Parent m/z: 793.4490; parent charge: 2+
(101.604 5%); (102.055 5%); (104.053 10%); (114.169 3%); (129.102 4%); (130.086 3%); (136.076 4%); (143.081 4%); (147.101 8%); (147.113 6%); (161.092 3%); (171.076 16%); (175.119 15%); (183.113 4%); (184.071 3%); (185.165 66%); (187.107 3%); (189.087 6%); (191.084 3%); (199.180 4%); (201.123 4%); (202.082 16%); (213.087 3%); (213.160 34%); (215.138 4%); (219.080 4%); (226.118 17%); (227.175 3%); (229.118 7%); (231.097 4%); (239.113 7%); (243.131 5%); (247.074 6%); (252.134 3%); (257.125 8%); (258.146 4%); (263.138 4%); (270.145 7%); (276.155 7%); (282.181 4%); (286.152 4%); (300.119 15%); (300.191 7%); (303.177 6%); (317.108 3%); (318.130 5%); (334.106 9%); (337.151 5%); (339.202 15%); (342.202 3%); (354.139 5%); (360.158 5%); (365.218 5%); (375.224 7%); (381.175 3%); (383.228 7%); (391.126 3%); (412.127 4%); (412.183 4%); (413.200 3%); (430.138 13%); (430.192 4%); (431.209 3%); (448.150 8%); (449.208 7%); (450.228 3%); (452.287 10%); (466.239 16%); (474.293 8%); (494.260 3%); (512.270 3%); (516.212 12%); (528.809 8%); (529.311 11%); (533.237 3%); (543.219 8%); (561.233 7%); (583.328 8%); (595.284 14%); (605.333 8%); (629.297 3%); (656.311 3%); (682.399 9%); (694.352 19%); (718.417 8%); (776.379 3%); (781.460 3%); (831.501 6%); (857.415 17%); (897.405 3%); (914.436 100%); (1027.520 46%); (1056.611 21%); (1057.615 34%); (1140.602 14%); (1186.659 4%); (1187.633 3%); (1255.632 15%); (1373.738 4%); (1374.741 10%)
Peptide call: LVSTEPQLLMVVEK
Match confidence: 0.99
Mods: none
Formula: C71H124N16O22S
Calculated monoisotopic mass: 1584.8797 Da
Precursor mass error: +2.4 ppm
Share of listed intensity explained: 31%
Cleavages seen: 10 of 13
Stretches of unproven order: L1-V2, T4-E5, P6-Q7
Ions assigned:
102.06 immonium E
104.05 immonium M
129.10 y1-H2O
130.09 y1-NH3
147.11 y1
185.17 a2
213.16 b2
258.15 y2-H2O
276.16 y2
282.18 b3-H2O
300.12 internal-STE-H2O
300.19 b3
318.13 internal-STE
339.20 internal-PQL
375.22 y3
383.23 b4-H2O
452.29 internal-PQLL
474.29 y4
512.27 b5-H2O
528.81 y9++
583.33 internal-PQLLM
605.33 y5
682.40 internal-PQLLMV
718.42 y6
831.50 y7
1056.61 y9
1373.74 y12
Further peaks fit a co-eluting peptide: GGSMDLLGYVEYQR (2+, m/z 794.38): y1 175.12, b3 202.08, y2 303.18, b5 448.15, y3 466.24, b6 561.23, y4 595.28, y5 694.35, y6 857.42, y7 914.44, y8 1027.52, y9 1140.60, y10 1255.63

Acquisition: The sample analysed here came from Chlamydomonas reinhardtii. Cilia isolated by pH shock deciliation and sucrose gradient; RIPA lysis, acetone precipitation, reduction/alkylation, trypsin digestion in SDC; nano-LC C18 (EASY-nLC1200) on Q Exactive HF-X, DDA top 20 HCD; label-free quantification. Conditions of this sample: strain: 21gr (CC-1690, mt+); genotype: wild type; material: cilia. Digestion enzyme: trypsin. The peptide ions were fragmented by HCD.